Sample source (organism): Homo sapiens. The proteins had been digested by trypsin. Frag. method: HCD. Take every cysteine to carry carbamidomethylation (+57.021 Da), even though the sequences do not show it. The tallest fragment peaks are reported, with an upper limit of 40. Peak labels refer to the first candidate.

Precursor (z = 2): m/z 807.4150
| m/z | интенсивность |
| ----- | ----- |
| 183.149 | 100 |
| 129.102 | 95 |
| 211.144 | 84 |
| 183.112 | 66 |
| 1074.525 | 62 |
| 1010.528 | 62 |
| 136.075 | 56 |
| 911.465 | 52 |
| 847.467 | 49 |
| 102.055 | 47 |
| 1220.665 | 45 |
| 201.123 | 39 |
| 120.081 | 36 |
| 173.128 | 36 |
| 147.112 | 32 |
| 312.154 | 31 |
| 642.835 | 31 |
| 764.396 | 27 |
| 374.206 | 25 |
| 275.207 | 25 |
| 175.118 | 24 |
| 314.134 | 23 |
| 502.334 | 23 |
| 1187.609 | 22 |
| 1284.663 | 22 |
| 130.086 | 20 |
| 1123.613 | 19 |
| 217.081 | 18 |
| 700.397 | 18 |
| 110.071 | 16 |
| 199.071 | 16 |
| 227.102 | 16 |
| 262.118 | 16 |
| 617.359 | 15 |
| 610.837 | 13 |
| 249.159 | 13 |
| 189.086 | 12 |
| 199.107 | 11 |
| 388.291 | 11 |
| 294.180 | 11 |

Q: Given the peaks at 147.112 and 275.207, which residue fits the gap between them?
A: Here the gap is 128.095, a match for lysine (K) with its residue mass of 128.095.

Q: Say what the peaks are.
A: 147.112 = y1 +K; 275.207 = y2 +K; 388.291 = y3 +L; 502.334 = y4 +N; 617.359 = y5 +D; 764.396 = y6 +M(ox); 911.465 = y7 +F; 1074.525 = y8 +Y; 1187.609 = y9 +L; 1284.663 = y10 +P; 642.835 = y10^2; 201.123 = b2 +IS; 129.102 = y1-H2O; 130.086 = y1-NH3; 700.397 = y6-CH4SO; 847.467 = y7-CH4SO; 1010.528 = y8-CH4SO; 1123.613 = y9-CH4SO; 1220.665 = y10-CH4SO; 610.837 = y10-CH4SO^2; 183.112 = b2-H2O; 312.154 = b3-H2O; 173.128 = a2; 183.149 = int(PL-CO); 189.086 = int(SE-CO); 199.071 = int(SE-H2O); 199.107 = int(EP-CO); 211.144 = int(PL); 217.081 = int(SE); 227.102 = int(EP); 314.134 = int(SEP); 374.206 = int(PLY); 102.055 = immonium E; 120.081 = immonium F; 136.075 = immonium Y

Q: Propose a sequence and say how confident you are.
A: ISEPLYFM(ox)DNLKK (99%)